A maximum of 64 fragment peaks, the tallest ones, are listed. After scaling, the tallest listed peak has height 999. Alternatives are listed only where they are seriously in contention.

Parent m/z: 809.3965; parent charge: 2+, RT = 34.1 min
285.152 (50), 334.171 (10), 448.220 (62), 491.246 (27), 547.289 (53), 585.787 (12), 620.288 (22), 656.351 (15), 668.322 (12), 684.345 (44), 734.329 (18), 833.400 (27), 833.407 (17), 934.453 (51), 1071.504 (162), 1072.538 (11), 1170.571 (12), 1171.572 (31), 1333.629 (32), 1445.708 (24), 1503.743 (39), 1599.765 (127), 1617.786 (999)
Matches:
* NGLYVHTVNEGGETK | firm
Calculated monoisotopic mass: 1616.7794 Da; Mass error: -0.6 ppm; Intensity explained: 88%; Backbone bonds with an ion: 9 of 14; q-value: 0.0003; Organism: Caulobacter vibrioides; Peptide ends: one end was not made by the enzyme; Order taken from the database: G2-L3, G11-K15
Labelled peaks: b3 = 285.152; b4 = 448.220; y5 = 491.246; b5 = 547.289; y11++ = 585.787; y6 = 620.288; a6 = 656.351; b6 = 684.345; y7 = 734.329; y8 = 833.400; y9 = 934.453; y10 = 1071.504; y11 = 1170.571; y12 = 1333.629; y14 = 1503.743; precursor = 1617.786

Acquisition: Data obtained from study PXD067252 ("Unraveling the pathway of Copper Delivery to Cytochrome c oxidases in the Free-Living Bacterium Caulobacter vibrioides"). The sample analysed here came from Caulobacter vibrioides NA1000. The sample: strain: NA1000; material: whole cells. Protein cleavage by trypsin. Which instrument? timsTOF Pro.